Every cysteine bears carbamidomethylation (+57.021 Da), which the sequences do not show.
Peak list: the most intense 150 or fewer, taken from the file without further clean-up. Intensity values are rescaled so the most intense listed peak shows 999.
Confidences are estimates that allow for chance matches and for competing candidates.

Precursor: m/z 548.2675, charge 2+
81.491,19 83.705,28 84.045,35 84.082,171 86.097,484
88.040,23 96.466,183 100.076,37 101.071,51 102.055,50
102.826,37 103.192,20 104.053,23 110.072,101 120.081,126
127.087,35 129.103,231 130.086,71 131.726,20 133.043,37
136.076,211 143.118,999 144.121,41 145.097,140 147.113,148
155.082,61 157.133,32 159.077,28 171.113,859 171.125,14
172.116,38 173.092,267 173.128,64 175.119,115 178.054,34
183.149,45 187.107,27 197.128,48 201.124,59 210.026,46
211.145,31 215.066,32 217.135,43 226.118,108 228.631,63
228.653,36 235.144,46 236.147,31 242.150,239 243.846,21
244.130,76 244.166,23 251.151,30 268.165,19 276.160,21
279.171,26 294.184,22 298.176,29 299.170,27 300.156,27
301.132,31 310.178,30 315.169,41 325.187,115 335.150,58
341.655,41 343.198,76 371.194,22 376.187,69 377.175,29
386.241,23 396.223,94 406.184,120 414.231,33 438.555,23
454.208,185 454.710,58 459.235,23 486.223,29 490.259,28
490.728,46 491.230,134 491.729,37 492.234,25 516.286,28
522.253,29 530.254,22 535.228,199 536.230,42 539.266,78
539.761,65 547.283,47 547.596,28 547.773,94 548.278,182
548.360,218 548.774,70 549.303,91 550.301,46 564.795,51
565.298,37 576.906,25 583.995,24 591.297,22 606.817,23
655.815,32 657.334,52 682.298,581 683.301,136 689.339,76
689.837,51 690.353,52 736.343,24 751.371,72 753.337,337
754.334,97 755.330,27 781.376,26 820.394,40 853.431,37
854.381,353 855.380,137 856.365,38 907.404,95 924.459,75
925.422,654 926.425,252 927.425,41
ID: AVATAFEACR - very high
Molecular formula: C46H74N14O15S
Monoisotopic mass: 1094.5179 Da
Share of listed intensity explained: 59%
Backbone bonds with an ion: 8 of 9
Fragment annotation: imm(E-H2O) 84.045 | imm(E) 102.055 | imm(F) 120.081 | imm(C(cam)) 133.043 | a2 143.118 | a2 M+1 144.121 | internal AT-CO 145.097 | internal AT-H2O 155.082 | b2 171.113 | b2 M+1 172.116 | internal AT 173.092 | y1 175.119 | internal ATA-H2O 226.118 | b3 242.150 | internal ATA 244.130 | b4-H2O 325.187 | y2 335.150 | y5^2 341.655 | b4 343.198 | y6^2 377.175 | a5 386.241 | b5-H2O 396.223 | y3 406.184 | b5 414.231 | y8-H2O^2 454.208 | y8-H2O^2 M+1 454.710 | y4 535.228 | y4 M+1 536.230 | precursor-H2O^2 539.266 | y5 682.298 | y5 M+1 683.301 | b7 690.353 | y6 753.337 | y6 M+1 754.334 | y7 854.381 | y7 M+1 855.380 | y8-H2O 907.404 | y8 925.422 | y8 M+1 926.425 | y8 M+2 927.425

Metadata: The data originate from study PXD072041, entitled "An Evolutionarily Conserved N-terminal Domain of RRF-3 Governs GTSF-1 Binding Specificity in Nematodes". Species in the dataset: Caenorhabditis briggsae and Pristionchus pacificus. Conditions of this sample: material: whole animals (gravid adults); genotype: wild type; treatment: IgG control (rabbit IgG); time: adult; extract: immunoprecipitation. The protease here was trypsin. Fragmentation: HCD; instrument: Q Exactive Plus.